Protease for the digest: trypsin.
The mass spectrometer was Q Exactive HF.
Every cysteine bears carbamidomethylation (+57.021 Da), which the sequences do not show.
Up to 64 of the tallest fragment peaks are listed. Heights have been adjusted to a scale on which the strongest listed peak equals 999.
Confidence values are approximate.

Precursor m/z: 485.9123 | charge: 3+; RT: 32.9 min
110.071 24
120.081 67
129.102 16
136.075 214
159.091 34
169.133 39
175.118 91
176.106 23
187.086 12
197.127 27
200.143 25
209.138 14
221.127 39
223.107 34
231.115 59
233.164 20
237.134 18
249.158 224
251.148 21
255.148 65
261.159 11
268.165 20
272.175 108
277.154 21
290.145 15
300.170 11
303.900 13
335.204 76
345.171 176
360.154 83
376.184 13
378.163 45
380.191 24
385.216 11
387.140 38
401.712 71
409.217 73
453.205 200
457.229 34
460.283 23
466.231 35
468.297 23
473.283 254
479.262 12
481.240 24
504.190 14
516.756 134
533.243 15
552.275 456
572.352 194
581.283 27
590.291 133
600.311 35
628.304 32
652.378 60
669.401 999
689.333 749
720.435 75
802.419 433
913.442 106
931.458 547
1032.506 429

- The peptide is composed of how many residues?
  The peptide is 11 residues long.

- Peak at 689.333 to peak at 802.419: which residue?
  gap=113.086; residue=leucine or isoleucine (L/I); residue mass=113.084

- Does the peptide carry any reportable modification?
  Negative.

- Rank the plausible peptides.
  YIFTELHVYDR
Certainty: 0.99

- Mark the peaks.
  110.071 is imm H, 120.081 is imm F, 136.075 is imm Y, 175.118 is y1, 209.138 is int. HV-CO, 233.164 is int. IF-CO, 237.134 is int. HV, 249.158 is a2, 251.148 is int. LH, 261.159 is int. IF, 277.154 is b2, 290.145 is y2, 345.171 is y5 2+, 360.154 is int. FTE-H2O, 378.163 is int. FTE, 380.191 is int. ELH, 401.712 is y6 2+, 453.205 is y3, 457.229 is y7-H2O 2+, 466.231 is y7 2+, 479.262 is int. ELHV, 481.240 is int. TELH, 516.756 is y8 2+, 552.275 is y4, 581.283 is y9-H2O 2+, 590.291 is y9 2+, 689.333 is y5, 802.419 is y6, 913.442 is y7-H2O, 931.458 is y7, 1032.506 is y8

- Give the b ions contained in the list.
  b2.